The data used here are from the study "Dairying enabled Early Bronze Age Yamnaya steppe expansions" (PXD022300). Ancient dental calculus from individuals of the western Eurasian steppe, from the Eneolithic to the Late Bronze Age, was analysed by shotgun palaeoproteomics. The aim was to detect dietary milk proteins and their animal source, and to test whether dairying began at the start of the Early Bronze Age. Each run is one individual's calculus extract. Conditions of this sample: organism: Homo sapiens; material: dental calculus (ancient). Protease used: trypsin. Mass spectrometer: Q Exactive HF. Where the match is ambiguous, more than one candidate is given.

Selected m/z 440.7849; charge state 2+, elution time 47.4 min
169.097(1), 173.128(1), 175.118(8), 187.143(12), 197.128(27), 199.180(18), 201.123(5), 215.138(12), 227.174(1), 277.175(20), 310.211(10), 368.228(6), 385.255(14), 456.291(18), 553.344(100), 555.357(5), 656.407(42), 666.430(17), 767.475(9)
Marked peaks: 175.118 y(1), 385.255 y(3), 456.291 y(4), 553.344 y(5), 277.175 y(5)++, 666.430 y(6), 767.475 y(7), 215.138 b(2), 368.228 y(3)-NH3, 197.128 b(2)-H2O, 310.211 b(3)-H2O, 187.143 a(2), 169.097 int PA
Sequence: ITLPAPLR
Confidence in the match: very high, 99%
Modifications: none
Calculated mass: 879.5542 Da
Mass error: +1.2 ppm
Backbone bonds with an ion: 6 of 7
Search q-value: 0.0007
Stretches of unproven order: P6-L7